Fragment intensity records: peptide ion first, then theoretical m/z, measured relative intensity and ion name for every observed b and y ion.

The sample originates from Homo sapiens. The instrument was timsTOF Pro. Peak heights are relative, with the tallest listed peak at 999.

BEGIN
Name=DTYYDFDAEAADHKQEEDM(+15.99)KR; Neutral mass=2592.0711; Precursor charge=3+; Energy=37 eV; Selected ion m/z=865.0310
m/z	Rel. Int.	ion
380.15	584	b3
450.25	438	y3
543.21	420	b4
565.28	146	y4
608.79	297	y9²⁺
658.24	370	b5
666.30	401	y10²⁺
694.32	246	y5
701.82	132	y11²⁺
737.34	269	y12²⁺
801.86	780	y13²⁺
805.30	265	b6
823.36	160	y6
837.38	319	y14²⁺
885.87	547	b15²⁺
894.89	812	y15²⁺
920.33	255	b7
950.39	96	b16²⁺
951.42	233	y7
968.43	999	y16²⁺
991.37	64	b8
1025.94	730	y17²⁺
1072.42	228	b18²⁺
1079.52	150	y8
1107.47	511	y18²⁺
1189.01	228	y19²⁺
1216.57	100	y9
END

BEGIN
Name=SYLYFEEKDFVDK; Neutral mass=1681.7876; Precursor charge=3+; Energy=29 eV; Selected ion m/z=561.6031
m/z	Rel. Int.	ion
262.14	503	y2
361.21	372	y3
364.19	256	b3
505.25	527	y8²⁺
508.28	201	y4
578.78	325	y9²⁺
623.30	240	y5
660.31	310	y10²⁺
716.85	999	y11²⁺
751.40	201	y6
880.44	294	y7
1009.48	225	y8
1156.55	248	y9
END

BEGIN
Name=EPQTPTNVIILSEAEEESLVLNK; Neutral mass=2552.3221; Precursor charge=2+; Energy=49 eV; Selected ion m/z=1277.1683
m/z	Rel. Int.	ion
261.16	999	y2
374.24	799	y3
456.21	247	b4
473.31	893	y4
586.39	717	y5
673.42	482	y6
802.47	599	y7
931.51	423	y8
980.50	329	b9
1093.59	599	b10
1131.59	294	y10
1206.67	247	b11
1347.66	482	y12
1460.75	564	y13
1622.83	423	b15
END

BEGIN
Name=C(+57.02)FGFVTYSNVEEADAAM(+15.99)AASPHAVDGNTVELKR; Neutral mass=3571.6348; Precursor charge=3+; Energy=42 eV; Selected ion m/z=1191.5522
m/z	Rel. Int.	ion
365.13	573	b3
512.20	838	b4
611.26	764	b5
712.31	955	b6
745.46	999	y6
1070.53	147	y21²⁺
1135.05	808	y22²⁺
1349.64	764	y26²⁺
1431.17	632	y27²⁺
1481.70	470	y28²⁺
1531.23	749	y29²⁺
END

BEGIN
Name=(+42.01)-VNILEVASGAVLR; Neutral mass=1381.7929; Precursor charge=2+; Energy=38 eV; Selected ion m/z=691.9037
m/z	Rel. Int.	ion
256.13	999	b2
369.21	473	b3
387.27	244	y3
458.31	249	y4
482.30	148	b4
515.33	363	y5
602.36	330	y6
611.34	511	b5
673.40	655	y7
710.41	48	b6
772.47	406	y8
901.51	449	y9
1014.59	268	y10
1127.68	253	y11
1241.72	167	y12
END

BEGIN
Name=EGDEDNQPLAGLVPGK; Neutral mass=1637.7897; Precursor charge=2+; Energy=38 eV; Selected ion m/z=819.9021
m/z	Rel. Int.	ion
301.19	999	y3
400.26	822	y4
513.34	734	y5
546.17	303	b5
570.36	480	y6
641.40	544	y7
788.27	721	b7
851.53	354	y9
1208.66	266	y12
1239.55	557	b12
END

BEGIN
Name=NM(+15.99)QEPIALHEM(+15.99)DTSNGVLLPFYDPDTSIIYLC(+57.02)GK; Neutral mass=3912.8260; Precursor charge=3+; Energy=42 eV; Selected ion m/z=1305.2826
m/z	Rel. Int.	ion
364.16	536	y3
519.19	273	b4
640.31	620	y5
753.40	431	y6
872.37	999	b15²⁺
894.93	652	y15²⁺
950.41	452	b17²⁺
951.47	610	y16²⁺
953.51	116	y8
1006.96	747	b18²⁺
1050.50	568	b9
1057.55	484	y18²⁺
1063.50	810	b19²⁺
1185.56	389	b21²⁺
1266.64	221	y11
1267.09	631	b22²⁺
1324.60	421	b23²⁺
1524.68	116	b27²⁺
END

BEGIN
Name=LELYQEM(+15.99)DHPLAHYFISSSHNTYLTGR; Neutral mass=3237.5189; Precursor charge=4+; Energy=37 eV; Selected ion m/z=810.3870
m/z	Rel. Int.	ion
243.13	519	b2
356.22	534	b3
446.27	999	y4
481.25	441	y8²⁺
519.28	170	b4
524.76	550	y9²⁺
568.28	333	y10²⁺
609.34	550	y5
611.79	589	y11²⁺
693.32	426	b11²⁺
710.38	101	y6
741.87	465	y13²⁺
776.38	387	b6
797.37	867	b13²⁺
823.40	333	y14²⁺
824.43	341	y7
891.93	619	y15²⁺
923.42	519	b7
927.45	318	y16²⁺
961.48	380	y8
1096.01	372	b18²⁺
1101.05	333	y19²⁺
1135.55	287	y10
1158.56	310	y20²⁺
1175.50	294	b9
1222.58	349	y11
1296.60	318	y22²⁺
1360.63	178	y23²⁺
END

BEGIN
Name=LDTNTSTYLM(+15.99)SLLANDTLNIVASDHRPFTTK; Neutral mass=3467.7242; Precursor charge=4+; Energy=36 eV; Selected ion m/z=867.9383
m/z	Rel. Int.	ion
229.12	192	b2
330.17	251	b3
443.75	107	y7²⁺
444.21	206	b4
496.28	115	y4
544.78	136	y9²⁺
545.26	195	b5
580.30	64	y10²⁺
593.33	114	y5
629.83	86	y11²⁺
632.29	243	b6
686.37	110	y12²⁺
733.34	171	b7
743.39	244	y13²⁺
749.43	99	y6
799.94	297	y14²⁺
850.46	390	y15²⁺
886.49	162	y7
896.40	267	b8
907.97	108	y16²⁺
964.99	432	y17²⁺
1000.51	999	y18²⁺
1001.52	858	y8
1009.48	99	b9
1057.06	843	y19²⁺
1088.55	160	y9
1113.60	118	y20²⁺
1156.52	71	b10
1157.11	180	y21²⁺
1159.59	51	y10
1230.63	82	y22²⁺
1243.55	119	b11
1258.65	84	y11
1287.17	78	y23²⁺
1356.64	29	b12
1360.66	78	b25²⁺
1368.70	69	y24²⁺
1371.74	71	y12
1469.72	16	b13
1485.78	33	y13
END

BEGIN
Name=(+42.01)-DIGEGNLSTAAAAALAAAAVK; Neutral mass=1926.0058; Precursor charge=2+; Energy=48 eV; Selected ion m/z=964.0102
m/z	Rel. Int.	ion
317.22	392	y3
328.15	346	b3
457.19	170	b4
459.29	170	y5
514.21	281	b5
530.33	496	y6
628.26	359	b6
643.41	366	y7
714.45	300	y8
741.34	999	b7
785.49	366	y9
828.37	281	b8
856.53	542	y10
927.56	313	y11
998.60	366	y12
1099.65	379	y13
1186.68	170	y14
1470.83	144	y17
END

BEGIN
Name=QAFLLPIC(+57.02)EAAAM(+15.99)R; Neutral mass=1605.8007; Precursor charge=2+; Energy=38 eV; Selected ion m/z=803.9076
m/z	Rel. Int.	ion
200.10	473	b2
347.17	999	b3
393.19	125	y3
460.26	830	b4
464.23	294	y4
535.27	333	y5
573.34	400	b5
664.31	212	y6
824.34	140	y7
937.42	193	y8
943.51	212	b8
1034.48	579	y9
1147.56	381	y10
1260.64	261	y11
END

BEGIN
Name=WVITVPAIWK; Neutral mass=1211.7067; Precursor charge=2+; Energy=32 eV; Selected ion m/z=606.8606
m/z	Rel. Int.	ion
286.15	356	b2
333.19	413	y2
399.24	144	b3
446.28	259	y3
517.31	246	y4
614.37	999	y5
713.43	235	y6
767.45	34	b7
814.48	259	y7
927.57	319	y8
1026.63	157	y9
END

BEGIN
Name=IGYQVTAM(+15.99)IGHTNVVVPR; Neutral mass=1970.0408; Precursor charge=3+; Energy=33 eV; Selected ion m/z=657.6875
m/z	Rel. Int.	ion
272.17	999	y2
334.18	380	b3
371.24	761	y3
392.74	619	y7²⁺
461.27	624	y8²⁺
462.23	303	b4
470.31	600	y4
489.78	428	y9²⁺
546.32	422	y10²⁺
561.30	422	b5
569.38	226	y5
619.84	303	y11²⁺
655.36	708	y12²⁺
662.35	161	b6
683.42	666	y6
705.88	874	y13²⁺
751.38	434	b14²⁺
755.41	648	y14²⁺
784.47	518	y7
819.44	488	y15²⁺
880.42	291	b8
898.97	333	b17²⁺
900.97	196	y16²⁺
921.53	375	y8
929.49	523	y17²⁺
978.55	452	y9
1091.63	577	y10
1238.67	404	y11
END

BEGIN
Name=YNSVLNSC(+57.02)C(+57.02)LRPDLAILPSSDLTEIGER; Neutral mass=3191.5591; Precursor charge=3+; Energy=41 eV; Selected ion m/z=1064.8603
m/z	Rel. Int.	ion
361.18	366	y3
464.21	650	b4
577.30	406	b5
602.30	479	y11²⁺
658.84	406	y12²⁺
684.31	999	b11²⁺
882.41	357	b15²⁺
913.48	179	y17²⁺
932.47	260	y8
938.96	284	b16²⁺
991.53	455	y18²⁺
995.50	260	b17²⁺
1044.02	106	b18²⁺
1048.07	512	y19²⁺
1203.59	122	y11
1308.64	382	y23²⁺
1316.67	317	y12
1416.70	81	b25²⁺
1458.23	219	y26²⁺
END